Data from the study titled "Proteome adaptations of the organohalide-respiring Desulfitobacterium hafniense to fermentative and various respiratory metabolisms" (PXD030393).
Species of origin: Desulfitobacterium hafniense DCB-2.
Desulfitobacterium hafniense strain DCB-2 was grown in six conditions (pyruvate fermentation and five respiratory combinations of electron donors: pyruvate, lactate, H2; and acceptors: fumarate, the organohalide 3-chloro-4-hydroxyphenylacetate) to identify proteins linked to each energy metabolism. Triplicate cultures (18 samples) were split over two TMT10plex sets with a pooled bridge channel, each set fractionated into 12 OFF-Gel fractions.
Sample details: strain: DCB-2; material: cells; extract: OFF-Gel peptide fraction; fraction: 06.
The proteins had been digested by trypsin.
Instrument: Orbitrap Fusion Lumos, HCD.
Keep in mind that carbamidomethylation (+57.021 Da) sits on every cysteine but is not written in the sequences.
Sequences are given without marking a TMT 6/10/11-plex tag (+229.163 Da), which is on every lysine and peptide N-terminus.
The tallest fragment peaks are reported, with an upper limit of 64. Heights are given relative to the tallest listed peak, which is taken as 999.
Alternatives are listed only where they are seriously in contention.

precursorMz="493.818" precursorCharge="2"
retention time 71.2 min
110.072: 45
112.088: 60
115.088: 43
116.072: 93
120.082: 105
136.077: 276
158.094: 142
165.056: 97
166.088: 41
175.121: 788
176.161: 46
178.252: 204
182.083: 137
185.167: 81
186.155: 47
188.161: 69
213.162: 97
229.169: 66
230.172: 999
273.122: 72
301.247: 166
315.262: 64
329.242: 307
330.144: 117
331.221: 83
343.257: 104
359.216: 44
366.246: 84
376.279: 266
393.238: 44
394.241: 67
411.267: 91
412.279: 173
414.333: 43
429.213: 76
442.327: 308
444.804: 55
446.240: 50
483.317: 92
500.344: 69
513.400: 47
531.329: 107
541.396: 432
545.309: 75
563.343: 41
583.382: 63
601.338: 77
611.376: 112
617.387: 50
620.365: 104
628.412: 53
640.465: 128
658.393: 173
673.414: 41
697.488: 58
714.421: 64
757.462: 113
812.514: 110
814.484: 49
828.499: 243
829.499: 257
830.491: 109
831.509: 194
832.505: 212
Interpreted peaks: 112.088 R-NH3 immonium; 158.094 y1-NH3; 175.121 y1; 230.172 tag ion; 273.122 y2-NH3; 301.247 a1; 329.242 b1; 330.144 y3-NH3; 414.333 a2; 429.213 y4-NH3; 442.327 b2; 446.240 y4; 513.400 a3; 541.396 b3; 545.309 y5; 640.465 b4; 658.393 y6; 697.488 b5; 812.514 b6
Rank 1: VIVVGDR
Chance of being right: 99%
Next best: nothing close
Mods: only the fixed ones | Calculated mass: 985.6123 Da | Cleavages seen: 6 of 6